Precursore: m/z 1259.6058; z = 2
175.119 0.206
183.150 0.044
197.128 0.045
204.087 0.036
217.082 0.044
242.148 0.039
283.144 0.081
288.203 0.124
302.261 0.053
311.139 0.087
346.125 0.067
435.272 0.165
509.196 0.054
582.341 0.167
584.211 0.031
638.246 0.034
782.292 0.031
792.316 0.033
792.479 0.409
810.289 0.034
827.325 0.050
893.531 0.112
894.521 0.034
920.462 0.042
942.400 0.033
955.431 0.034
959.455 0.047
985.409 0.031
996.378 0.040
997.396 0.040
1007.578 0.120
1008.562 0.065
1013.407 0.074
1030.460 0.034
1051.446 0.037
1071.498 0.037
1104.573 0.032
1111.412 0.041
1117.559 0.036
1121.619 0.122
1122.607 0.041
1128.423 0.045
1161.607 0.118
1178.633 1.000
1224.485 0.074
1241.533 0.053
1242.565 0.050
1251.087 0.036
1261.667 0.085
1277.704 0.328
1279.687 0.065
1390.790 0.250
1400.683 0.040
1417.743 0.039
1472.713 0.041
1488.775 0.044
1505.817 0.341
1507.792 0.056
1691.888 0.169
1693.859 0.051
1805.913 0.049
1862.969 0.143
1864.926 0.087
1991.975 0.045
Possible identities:
1. FYSEEGNWDLVGNNTPIFFIR (0.80)
2. FYTEDGNWDLVGNNTPIFFIR (0.15)
Observed mass: 2517.197 Da
Marked peaks for the first candidate: y_1 175.119, y_2 288.203, y_3 435.272, y_4 582.341, y_6 792.479, y_7 893.531, y_8 1007.578, y_9 1121.619, y_10 1178.633, y_11 1277.704, y_12 1390.790, y_13 1505.817, y_14 1691.888, y_15 1805.913, y_16 1862.969, y_17 1991.975, b_2 311.139, b_7 827.325, b_8 1013.407, b_9 1128.423, b_10 1241.533, y_9-NH3 1104.573, y_10-NH3 1161.607, y_13-NH3 1488.775, b_4-H2O 509.196, b_5-H2O 638.246, b_7-NH3 810.289, b_8-NH3 996.378, b_9-NH3 1111.412, b_10-NH3 1224.485, a_2 283.144, a_8 985.409, precursor-NH3^2 1251.087, internal-SE 217.082, internal-SEE 346.125

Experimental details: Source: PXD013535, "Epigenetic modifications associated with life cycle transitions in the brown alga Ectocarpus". The sample material stems from Ectocarpus siliculosus. The sample: strain: Ec32; material: histones from isolated nuclei; extract: acid-extracted histones, SDS-PAGE gel band, protease digest. The digestion used trypsin. Spectra were acquired by HCD fragmentation; the instrument was Q Exactive HF-X.